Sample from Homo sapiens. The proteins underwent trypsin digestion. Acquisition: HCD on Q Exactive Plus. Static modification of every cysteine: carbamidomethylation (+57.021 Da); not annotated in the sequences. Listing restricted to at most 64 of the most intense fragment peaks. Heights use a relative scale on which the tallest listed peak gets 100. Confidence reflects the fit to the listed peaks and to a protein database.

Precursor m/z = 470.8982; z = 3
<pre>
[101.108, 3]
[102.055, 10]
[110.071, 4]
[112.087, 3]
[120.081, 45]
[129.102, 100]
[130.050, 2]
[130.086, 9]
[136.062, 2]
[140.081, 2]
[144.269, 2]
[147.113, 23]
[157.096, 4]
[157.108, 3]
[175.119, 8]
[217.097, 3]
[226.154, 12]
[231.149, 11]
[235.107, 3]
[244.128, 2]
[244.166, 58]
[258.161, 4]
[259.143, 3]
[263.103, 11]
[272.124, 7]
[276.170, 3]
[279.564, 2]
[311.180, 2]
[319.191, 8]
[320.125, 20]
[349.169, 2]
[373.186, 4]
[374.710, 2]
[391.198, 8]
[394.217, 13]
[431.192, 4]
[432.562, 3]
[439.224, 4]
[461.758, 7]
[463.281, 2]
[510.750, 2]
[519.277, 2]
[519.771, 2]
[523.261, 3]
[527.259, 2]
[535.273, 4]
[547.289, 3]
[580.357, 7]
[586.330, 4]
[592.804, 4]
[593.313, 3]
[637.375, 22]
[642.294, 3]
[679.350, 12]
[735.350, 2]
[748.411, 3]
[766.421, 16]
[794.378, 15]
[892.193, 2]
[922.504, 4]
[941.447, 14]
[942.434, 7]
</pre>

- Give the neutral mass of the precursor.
  1409.673 Da, i.e. (m/z − 1.00728) × 3.

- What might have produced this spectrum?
  KFDGVEGPRT[Phospho]PK [very high, 99%]

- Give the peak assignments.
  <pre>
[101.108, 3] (a1)
[102.055, 10] (immonium E)
[110.071, 4] (unassigned)
[112.087, 3] (immonium R-NH3)
[120.081, 45] (immonium F)
[129.102, 100] (y1-H2O)
[130.050, 2] (unassigned)
[130.086, 9] (y1-NH3)
[136.062, 2] (unassigned)
[140.081, 2] (unassigned)
[144.269, 2] (unassigned)
[147.113, 23] (y1)
[157.096, 4] (int(GV))
[157.108, 3] (unassigned)
[175.119, 8] (unassigned)
[217.097, 3] (unassigned)
[226.154, 12] (y2-H2O)
[231.149, 11] (unassigned)
[235.107, 3] (int(FD-CO))
[244.128, 2] (unassigned)
[244.166, 58] (y2)
[258.161, 4] (b2-H2O)
[259.143, 3] (b2-NH3)
[263.103, 11] (int(FD))
[272.124, 7] (int(DGV))
[276.170, 3] (b2)
[279.564, 2] (unassigned)
[311.180, 2] (int(GPR))
[319.191, 8] (y6-H3PO4^2+)
[320.125, 20] (int(FDG))
[349.169, 2] (unassigned)
[373.186, 4] (b3-H2O)
[374.710, 2] (unassigned)
[391.198, 8] (b3)
[394.217, 13] (unassigned)
[431.192, 4] (b4-NH3)
[432.562, 3] (unassigned)
[439.224, 4] (unassigned)
[461.758, 7] (y9-H3PO4^2+)
[463.281, 2] (unassigned)
[510.750, 2] (y9^2+)
[519.277, 2] (y10-H3PO4^2+)
[519.771, 2] (unassigned)
[523.261, 3] (unassigned)
[527.259, 2] (unassigned)
[535.273, 4] (b10-H3PO4^2+)
[547.289, 3] (b5)
[580.357, 7] (y5-H3PO4)
[586.330, 4] (unassigned)
[592.804, 4] (y11-H3PO4^2+)
[593.313, 3] (unassigned)
[637.375, 22] (y6-H3PO4)
[642.294, 3] (unassigned)
[679.350, 12] (unassigned)
[735.350, 2] (y6)
[748.411, 3] (unassigned)
[766.421, 16] (y7-H3PO4)
[794.378, 15] (unassigned)
[892.193, 2] (unassigned)
[922.504, 4] (y9-H3PO4)
[941.447, 14] (unassigned)
[942.434, 7] (unassigned)
</pre>

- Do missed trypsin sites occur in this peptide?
  2 missed, following K1 and R9.

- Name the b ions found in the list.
  b2, b3 and b5.